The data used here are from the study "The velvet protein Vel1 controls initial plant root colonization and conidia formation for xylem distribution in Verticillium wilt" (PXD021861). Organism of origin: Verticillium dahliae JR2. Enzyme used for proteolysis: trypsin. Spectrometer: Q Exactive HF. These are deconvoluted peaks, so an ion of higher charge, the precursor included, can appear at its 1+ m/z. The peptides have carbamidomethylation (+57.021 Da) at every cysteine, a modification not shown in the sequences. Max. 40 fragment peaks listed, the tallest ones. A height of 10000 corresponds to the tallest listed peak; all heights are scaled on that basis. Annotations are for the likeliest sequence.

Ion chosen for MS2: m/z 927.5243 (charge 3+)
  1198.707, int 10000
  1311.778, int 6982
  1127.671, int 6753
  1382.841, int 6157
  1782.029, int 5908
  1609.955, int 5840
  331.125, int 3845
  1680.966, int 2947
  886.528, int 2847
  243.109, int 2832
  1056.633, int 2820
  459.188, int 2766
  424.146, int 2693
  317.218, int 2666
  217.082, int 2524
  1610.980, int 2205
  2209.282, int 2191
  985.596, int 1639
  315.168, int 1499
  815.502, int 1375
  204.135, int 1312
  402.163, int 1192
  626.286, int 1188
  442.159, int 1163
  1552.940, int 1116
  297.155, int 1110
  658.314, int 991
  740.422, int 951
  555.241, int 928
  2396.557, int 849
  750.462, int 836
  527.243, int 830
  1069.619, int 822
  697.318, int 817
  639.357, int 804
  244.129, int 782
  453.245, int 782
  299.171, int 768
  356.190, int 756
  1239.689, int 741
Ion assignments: y2 at 204.135, y3 at 317.218, y8 at 815.502, y9 at 886.528, y10 at 985.596, y11 at 1056.633, y12 at 1127.671, y13 at 1198.707, y14 at 1311.778, y15 at 1382.841, y17 at 1552.940, y18 at 1609.955, y20 at 1782.029, y24^2 at 1069.619, y25 at 2209.282, b2 at 217.082, b3 at 331.125, b4 at 402.163, b5 at 459.188, b5-NH3 at 442.159, b6-NH3 at 555.241, b7-NH3 at 626.286, b8-NH3 at 697.318, int NAG at 243.109, int KD at 244.129, int AGGI at 299.171, int NAGI at 356.190
Match: SENAGIAATAITAGGIALAAAVAAKDAIIGK (0.99)
Chemical formula: C121H210N34O40 | Calculated monoisotopic mass: 2779.5444 Da | Matched intensity: 82% | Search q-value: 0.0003 | Residues the ladder does not order: S1-E2, A8-I11, T12-A13, G15-I16, A24-I28, G30-K31